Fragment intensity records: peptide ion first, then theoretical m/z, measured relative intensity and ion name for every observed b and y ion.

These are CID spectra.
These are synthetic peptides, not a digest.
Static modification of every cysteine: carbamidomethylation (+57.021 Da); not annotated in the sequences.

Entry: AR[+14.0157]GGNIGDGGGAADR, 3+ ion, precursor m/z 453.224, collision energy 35
175.119	4	y1
216.614	1	y4++
242.161	1	b2
245.124	4	y5++
273.635	8	y6++
290.146	11	y2
292.169	19	b6++
299.183	1	b3
302.146	4	y7++
320.680	33	b7++
356.204	1	b4
359.659	91	y8++
361.183	93	y3
378.193	16	b8++
388.170	100	y9++
406.704	49	b9++
432.220	40	y4
435.215	29	b10++
444.712	18	y10++
463.726	9	b11++
470.247	16	b5
489.242	48	y5
499.244	34	b12++
534.763	3	b13++
546.263	52	y6
558.755	2	y13++
583.331	60	b6
592.276	3	b14++
603.284	12	y7
640.353	45	b7
718.311	51	y8
755.379	3	b8
775.333	21	y9
812.401	4	b9

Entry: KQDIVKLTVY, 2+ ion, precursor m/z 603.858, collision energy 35
182.081	7	y1
257.161	8	b2
281.150	16	y2
312.192	2	y5++
356.721	7	b6++
361.726	1	y6++
372.188	16	b3
382.197	6	y3
413.263	6	b7++
418.268	2	y7++
463.787	13	b8++
475.781	2	y8++
485.272	22	b4
495.281	17	y4
513.321	98	b9++
539.811	10	y9++
584.340	100	b5
623.376	25	y5
712.435	20	b6
722.445	24	y6
825.519	30	b7
835.529	18	y7
926.567	23	b8
950.556	32	y8
1025.635	13	b9
1078.614	32	y9

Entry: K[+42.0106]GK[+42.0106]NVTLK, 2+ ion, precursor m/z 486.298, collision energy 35
147.113	20	y1
228.134	18	b2
256.645	2	b4++
260.197	37	y2
356.703	12	b6++
361.245	100	y3
372.734	3	y6++
398.240	77	b3
401.245	2	y7++
413.245	3	b7++
460.313	28	y4
512.283	18	b4
574.356	86	y5
611.351	53	b5
712.399	24	b6
744.461	68	y6
801.483	79	y7
825.483	54	b7

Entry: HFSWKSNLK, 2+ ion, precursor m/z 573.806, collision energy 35
260.197	4	y2
285.135	57	b2
295.187	3	y5++
343.674	2	b5++
372.167	5	b3
374.240	4	y3
387.190	2	b6++
388.227	4	y6++
431.743	3	y7++
444.212	7	b7++
461.272	13	y4
500.754	17	b8++
505.277	37	y8++
558.246	11	b4
589.367	5	y5
686.341	8	b5
773.373	3	b6
775.446	20	y6
862.478	100	y7
887.416	6	b7
1000.500	14	b8
1009.547	29	y8

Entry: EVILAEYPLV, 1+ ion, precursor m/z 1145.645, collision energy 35
328.223	2	y3
455.286	2	b4
491.286	10	y4
526.324	4	b5
620.329	2	y5
655.366	14	b6
691.366	3	y6
804.450	3	y7
818.429	100	b7
915.482	6	b8
917.534	1	y8
1028.566	16	b9

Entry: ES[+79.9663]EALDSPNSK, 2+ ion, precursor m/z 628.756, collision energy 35
234.145	2	y2
297.048	1	b2
348.188	3	y3
380.695	47	y7++
426.091	2	b3
445.241	43	y4
497.128	5	b4
532.273	95	y5
564.234	5	y10++
610.212	30	b5
647.299	100	y6
725.239	14	b6
760.384	29	y7
812.271	3	b7
831.421	12	y8
960.463	2	y9
1110.399	2	b10

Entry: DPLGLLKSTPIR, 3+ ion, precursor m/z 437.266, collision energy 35
175.119	3	y1
193.132	8	y3++
213.087	13	b2
243.655	3	y4++
287.171	3	y5++
288.203	3	y2
326.171	24	b3
351.219	8	y6++
369.231	39	b7++
383.193	10	b4
385.256	61	y3
407.761	16	y7++
412.747	6	b8++
463.271	19	b9++
464.303	18	y8++
486.303	8	y4
492.814	95	y9++
496.277	11	b5
511.798	3	b10++
549.356	100	y10++
573.336	44	y5
597.882	5	y11++
609.361	32	b6
737.456	5	b7
824.488	3	b8
925.535	2	b9